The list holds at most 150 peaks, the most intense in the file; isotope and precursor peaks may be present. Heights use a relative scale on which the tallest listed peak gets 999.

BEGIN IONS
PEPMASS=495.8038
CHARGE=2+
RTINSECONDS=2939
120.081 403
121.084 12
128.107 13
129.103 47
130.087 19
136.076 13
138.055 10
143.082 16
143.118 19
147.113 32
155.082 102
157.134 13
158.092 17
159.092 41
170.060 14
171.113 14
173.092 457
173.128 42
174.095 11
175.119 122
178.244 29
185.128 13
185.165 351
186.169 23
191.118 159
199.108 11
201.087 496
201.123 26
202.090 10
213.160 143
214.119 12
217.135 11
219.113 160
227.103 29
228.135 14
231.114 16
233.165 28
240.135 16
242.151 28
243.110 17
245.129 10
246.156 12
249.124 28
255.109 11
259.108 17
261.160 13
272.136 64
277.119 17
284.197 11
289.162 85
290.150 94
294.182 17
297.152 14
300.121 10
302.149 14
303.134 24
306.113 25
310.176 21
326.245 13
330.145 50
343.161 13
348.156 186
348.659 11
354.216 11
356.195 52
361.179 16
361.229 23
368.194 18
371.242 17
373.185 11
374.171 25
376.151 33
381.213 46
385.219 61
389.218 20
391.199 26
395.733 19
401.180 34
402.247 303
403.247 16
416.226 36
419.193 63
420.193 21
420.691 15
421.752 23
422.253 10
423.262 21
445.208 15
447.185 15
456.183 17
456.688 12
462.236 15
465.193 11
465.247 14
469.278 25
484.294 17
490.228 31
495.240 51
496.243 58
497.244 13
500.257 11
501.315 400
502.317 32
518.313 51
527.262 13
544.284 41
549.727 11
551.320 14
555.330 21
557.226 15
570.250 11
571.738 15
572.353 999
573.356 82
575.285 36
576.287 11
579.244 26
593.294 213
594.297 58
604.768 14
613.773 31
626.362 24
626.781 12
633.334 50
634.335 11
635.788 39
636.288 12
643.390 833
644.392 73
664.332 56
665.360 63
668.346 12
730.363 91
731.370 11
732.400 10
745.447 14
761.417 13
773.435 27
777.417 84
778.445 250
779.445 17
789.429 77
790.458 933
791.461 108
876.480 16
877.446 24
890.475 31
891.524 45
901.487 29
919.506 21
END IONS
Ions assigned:
129.103  y1-18
130.087  y1-17
136.076  Imm-Y
147.113  y1
185.165  a2
186.169  a2 isotope
213.160  b2
310.176  y2
326.245  b3
381.213  y6-17^2+
423.262  y3
551.320  y4
665.360  y5
761.417  y6-17
778.445  y6
779.445  y6 isotope
891.524  y7
Peptide call: VILNQLYK
Confidence in the match: 90%
Modifications: none | Molecular formula: C47H79N11O12 | Calculated monoisotopic mass: 989.5910 Da | Share of listed intensity explained: 11% | Order taken from the database: none
Apparently also in the isolation window: AEFAAVLNR, charge 2, m/z 495.77; its peaks: y1 175.119, b2 201.087, y2 289.162, b3 348.156, y3 402.247, b4 419.193, b5 490.228, y4 501.315, y5 572.353, y6 643.390, y7 790.458

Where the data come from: The analysed material came from Moorella thermoacetica ATCC 39073. The sample: strain: ATCC 39073. Cleavage enzyme: trypsin. Fragmentation by HCD; spectra measured on Orbitrap Fusion Lumos.